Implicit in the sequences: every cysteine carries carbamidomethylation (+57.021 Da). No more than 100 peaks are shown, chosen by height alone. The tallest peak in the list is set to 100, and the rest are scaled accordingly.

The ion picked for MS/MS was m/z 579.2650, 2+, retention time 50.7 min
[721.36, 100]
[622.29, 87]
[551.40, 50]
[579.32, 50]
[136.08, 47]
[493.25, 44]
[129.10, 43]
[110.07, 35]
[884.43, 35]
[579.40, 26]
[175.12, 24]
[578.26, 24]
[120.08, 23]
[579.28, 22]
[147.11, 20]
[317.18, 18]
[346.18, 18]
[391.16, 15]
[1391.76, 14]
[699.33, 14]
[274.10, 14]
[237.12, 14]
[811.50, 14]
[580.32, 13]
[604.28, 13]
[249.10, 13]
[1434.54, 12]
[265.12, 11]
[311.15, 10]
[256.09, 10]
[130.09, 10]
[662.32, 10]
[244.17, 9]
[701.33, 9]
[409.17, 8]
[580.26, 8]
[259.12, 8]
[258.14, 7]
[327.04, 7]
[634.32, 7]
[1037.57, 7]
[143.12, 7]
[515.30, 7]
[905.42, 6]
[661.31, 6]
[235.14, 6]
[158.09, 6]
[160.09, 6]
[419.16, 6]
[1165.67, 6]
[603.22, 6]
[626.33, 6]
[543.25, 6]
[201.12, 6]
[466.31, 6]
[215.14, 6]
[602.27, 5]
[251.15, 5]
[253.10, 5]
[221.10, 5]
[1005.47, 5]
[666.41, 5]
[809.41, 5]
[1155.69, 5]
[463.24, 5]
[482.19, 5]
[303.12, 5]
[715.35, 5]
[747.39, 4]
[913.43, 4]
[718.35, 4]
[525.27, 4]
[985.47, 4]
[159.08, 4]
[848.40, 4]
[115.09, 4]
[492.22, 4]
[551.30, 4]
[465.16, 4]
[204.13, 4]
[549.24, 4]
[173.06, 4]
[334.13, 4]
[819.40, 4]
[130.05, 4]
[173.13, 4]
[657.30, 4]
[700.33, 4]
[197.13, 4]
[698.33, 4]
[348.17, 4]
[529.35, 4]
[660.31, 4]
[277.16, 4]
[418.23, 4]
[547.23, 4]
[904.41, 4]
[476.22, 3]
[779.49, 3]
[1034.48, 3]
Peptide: GDTYVEFGGGR (0.99)
Modified residues: none | Elemental formula: C50H72N14O18 | Precursor mass error: +0.5 ppm | Neutral mass: 1156.515 Da
Annotated peaks:
ion	m/z
y7	721.36
y6	622.29
imm(Y)	136.08
y5	493.25
y8	884.43
y1	175.12
imm(F)	120.08
y4	346.18
EFGG internal	391.16
b3	274.10
TY-28 internal	237.12
y6-18	604.28
TY internal	265.12
b3-18	256.09
y1-17	158.09
b4-18	419.16
y9	985.47
b2	173.06
y5-17	476.22

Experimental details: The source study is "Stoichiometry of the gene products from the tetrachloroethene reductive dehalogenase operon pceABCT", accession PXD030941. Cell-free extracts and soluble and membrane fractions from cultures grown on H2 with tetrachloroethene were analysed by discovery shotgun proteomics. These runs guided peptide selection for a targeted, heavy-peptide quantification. Proteolysis: trypsin. For these measurements the instrument was Orbitrap Exploris 480.